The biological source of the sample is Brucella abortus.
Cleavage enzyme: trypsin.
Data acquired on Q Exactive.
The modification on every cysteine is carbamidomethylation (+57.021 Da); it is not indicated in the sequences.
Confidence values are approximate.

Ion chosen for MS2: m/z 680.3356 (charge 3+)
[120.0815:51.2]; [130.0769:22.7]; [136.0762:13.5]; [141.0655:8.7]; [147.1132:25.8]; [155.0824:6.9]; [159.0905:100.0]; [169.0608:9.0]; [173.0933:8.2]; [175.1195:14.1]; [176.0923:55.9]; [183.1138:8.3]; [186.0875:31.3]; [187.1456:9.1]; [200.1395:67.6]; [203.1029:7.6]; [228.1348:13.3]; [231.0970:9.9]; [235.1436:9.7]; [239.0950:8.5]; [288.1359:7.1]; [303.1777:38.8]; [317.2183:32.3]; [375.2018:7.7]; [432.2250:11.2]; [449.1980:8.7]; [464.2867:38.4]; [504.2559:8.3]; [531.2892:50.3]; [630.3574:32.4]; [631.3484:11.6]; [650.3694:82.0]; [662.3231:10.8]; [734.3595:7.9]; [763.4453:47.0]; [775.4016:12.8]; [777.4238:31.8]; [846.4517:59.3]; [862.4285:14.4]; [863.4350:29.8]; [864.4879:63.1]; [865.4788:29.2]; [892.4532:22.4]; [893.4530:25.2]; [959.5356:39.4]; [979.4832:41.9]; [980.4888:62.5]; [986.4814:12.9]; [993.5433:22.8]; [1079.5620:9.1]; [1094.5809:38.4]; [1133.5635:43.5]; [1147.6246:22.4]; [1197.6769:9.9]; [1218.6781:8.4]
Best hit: ANWTGSGEAATETIWFGIK [99%]
Elemental formula: C93H135N23O29; Calculated mass: 2037.9796 Da; Backbone bonds with an ion: 9 of 18; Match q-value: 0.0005; Source protein: Alanine--tRNA ligase (alaS, Q57CU0); Residues: 431-449; Protein's organism: Brucella abortus; Residues the ladder does not order: A1-N2, W3-A10, G17-I18
Matched peaks: 147.11 [y1]; 317.22 [y3]; 464.29 [y4]; 650.37 [y5]; 763.45 [y6]; 864.49 [y7]; 993.54 [y8]; 1094.58 [y9]; 186.09 [b2]; 1147.62 [y10-H2O]; 169.06 [b2-NH3]; 120.08 [imm F]; 159.09 [imm W]
Likely co-fragmented peptide: LNHPEAIALVSDFVVEGAR (3+), giving 175.12 [y1]; 228.13 [b2]; 303.18 [y3]; 531.29 [y5]; 630.36 [y6]; 662.32 [b6]; 777.42 [y7]; 846.45 [b8]; 892.45 [y8]; 959.54 [b9]; 979.48 [y9]